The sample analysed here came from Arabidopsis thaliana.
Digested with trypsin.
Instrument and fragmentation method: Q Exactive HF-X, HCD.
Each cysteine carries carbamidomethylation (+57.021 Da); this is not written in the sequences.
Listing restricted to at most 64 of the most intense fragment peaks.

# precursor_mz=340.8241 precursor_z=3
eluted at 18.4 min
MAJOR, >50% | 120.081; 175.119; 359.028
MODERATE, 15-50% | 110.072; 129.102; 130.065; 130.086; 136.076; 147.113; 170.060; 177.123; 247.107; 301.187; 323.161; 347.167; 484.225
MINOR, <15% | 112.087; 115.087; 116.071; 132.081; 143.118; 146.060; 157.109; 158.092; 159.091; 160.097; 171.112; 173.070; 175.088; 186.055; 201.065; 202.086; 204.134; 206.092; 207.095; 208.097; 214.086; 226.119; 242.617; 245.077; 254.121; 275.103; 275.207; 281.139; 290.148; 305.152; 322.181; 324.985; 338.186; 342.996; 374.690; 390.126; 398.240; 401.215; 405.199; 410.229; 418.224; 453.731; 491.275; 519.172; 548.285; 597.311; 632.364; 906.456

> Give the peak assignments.
175.12 [y1] | 290.15 [y2] | 347.17 [y3] | 484.23 [y4] | 242.62 [y4^2] | 597.31 [y5] | 157.11 [y1-18] | 158.09 [y1-17] | 110.07 [immonium H] | 112.09 [immonium R-17] | 120.08 [immonium F]

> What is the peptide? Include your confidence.
FM[+15.9949]ELHGDR
Estimated probability: 0.99
Runners-up: none in contention

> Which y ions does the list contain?
y1, y2, y3, y4 and y5.

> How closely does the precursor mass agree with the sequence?
We calculate m/z 340.8238, so the error is +1.0 ppm.

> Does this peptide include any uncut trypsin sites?
The peptide contains none.